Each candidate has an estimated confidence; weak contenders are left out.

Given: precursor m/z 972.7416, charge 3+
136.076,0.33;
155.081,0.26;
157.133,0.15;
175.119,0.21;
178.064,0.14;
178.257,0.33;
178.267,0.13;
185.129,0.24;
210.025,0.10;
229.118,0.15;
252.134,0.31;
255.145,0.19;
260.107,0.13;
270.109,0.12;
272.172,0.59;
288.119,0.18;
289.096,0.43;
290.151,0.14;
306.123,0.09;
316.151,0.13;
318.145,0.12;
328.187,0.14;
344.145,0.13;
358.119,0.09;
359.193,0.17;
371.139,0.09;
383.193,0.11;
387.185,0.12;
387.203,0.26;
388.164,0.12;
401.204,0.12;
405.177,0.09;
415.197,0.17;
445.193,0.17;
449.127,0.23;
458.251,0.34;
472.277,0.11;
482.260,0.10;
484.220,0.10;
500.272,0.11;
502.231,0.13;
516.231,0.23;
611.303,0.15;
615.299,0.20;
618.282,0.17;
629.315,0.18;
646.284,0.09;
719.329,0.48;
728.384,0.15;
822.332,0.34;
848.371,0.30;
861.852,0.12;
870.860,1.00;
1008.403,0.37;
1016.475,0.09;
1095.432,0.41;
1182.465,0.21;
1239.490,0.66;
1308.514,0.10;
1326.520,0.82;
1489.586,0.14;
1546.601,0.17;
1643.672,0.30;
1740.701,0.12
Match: IATDVEVC[Carbamidomethyl]QC[Carbamidomethyl]PPGYSGSSC[Carbamidomethyl]ETC[Carbamidomethyl]WPR
Assignment confidence: 99%
Calculated mass: 2915.1983 Da | Share of listed intensity explained: 85% | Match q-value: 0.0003 | Source protein: Laminin subunit alpha-2 (Lama2, Q60675) | Location: 713-737 | Taxon: Mus musculus | Precursor neutral mass: 2915.203 Da
Fragment annotation: 175.119 -> y1 | 272.172 -> y2 | 458.251 -> y3 | 618.282 -> y4 | 719.329 -> y5 | 848.371 -> y6 | 1008.403 -> y7 | 1095.432 -> y8 | 1182.465 -> y9 | 1239.490 -> y10 | 1326.520 -> y11 | 1489.586 -> y12 | 1546.601 -> y13 | 1643.672 -> y14 | 822.332 -> y14++ | 1740.701 -> y15 | 870.860 -> y15++ | 185.129 -> b2 | 401.204 -> b4 | 500.272 -> b5 | 629.315 -> b6 | 728.384 -> b7 | 1016.475 -> b9 | 255.145 -> y2-NH3 | 1308.514 -> y11-H2O | 861.852 -> y15-H2O++ | 383.193 -> b4-H2O | 482.260 -> b5-H2O | 611.303 -> b6-H2O | 157.133 -> a2 | 472.277 -> a5 | 155.081 -> int(PG) | 229.118 -> int(VE) | 252.134 -> int(PPG) | 260.107 -> int(VC[Carbamidomethyl]) | 270.109 -> int(ATD-H2O) | 288.119 -> int(ATD) | 289.096 -> int(C[Carbamidomethyl]Q) | 316.151 -> int(TDV) | 318.145 -> int(PGY) | 328.187 -> int(VEV) | 344.145 -> int(DVE) | 387.185 -> int(ATDV) | 388.164 -> int(VC[Carbamidomethyl]Q) | 405.177 -> int(PGYS) | 415.197 -> int(PPGY) | 445.193 -> int(TDVE) | 449.127 -> int(C[Carbamidomethyl]QC[Carbamidomethyl]) | 502.231 -> int(PPGYS) | 136.076 -> imm(Y)

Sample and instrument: Sample origin: Mus musculus. Experimental condition: material: heart. Proteins were digested with trypsin. MS/MS on Orbitrap Fusion Lumos, fragmentation by HCD.